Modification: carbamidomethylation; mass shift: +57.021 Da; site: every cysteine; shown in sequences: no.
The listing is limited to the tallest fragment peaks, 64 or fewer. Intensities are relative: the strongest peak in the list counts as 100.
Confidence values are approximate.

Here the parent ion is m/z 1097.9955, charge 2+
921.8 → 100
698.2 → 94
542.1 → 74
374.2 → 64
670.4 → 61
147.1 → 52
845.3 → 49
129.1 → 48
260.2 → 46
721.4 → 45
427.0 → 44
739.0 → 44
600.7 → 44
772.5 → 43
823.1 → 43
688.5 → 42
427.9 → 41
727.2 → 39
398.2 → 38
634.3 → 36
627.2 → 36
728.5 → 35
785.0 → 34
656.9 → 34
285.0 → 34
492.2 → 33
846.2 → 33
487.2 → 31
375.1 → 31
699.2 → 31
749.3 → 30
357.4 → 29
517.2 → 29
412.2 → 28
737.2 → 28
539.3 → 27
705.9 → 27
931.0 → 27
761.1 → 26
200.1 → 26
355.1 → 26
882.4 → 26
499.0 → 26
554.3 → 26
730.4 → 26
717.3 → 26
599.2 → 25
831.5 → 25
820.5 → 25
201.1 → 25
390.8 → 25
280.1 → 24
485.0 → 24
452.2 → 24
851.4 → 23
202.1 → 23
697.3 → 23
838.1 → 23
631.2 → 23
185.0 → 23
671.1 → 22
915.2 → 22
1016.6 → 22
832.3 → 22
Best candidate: CEHDGVM[+15.9949]TGAN[+0.9840]GEVSFINIK
Match probability: 65%
Other contenders: CEHDGVM[+15.9949]TGANGEVSFINIK via the M+1 peak 20%
Protein match: Eukaryotic translation initiation factor 3 subunit D (Eif3d, O70194)
Peak assignments, taking the likeliest candidate:
* 698.2 = b6
* 542.1 = b4
* 374.2 = y3
* 147.1 = y1
* 845.3 = b7
* 129.1 = y1-H2O
* 260.2 = y2
* 721.4 = y6
* 427.0 = b3
* 634.3 = y5
* 846.2 = b7 13C
* 487.2 = y4
* 699.2 = b6 13C
* 749.3 = y14++
* 599.2 = b5
* 820.5 = y7

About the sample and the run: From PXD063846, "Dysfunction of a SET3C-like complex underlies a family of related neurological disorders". The specimen is from Mus musculus. Proteins were proteolysed with trypsin. MS2 fragmentation method: HCD. Fragments were measured at unit resolution, so match them within 0.5 m/z.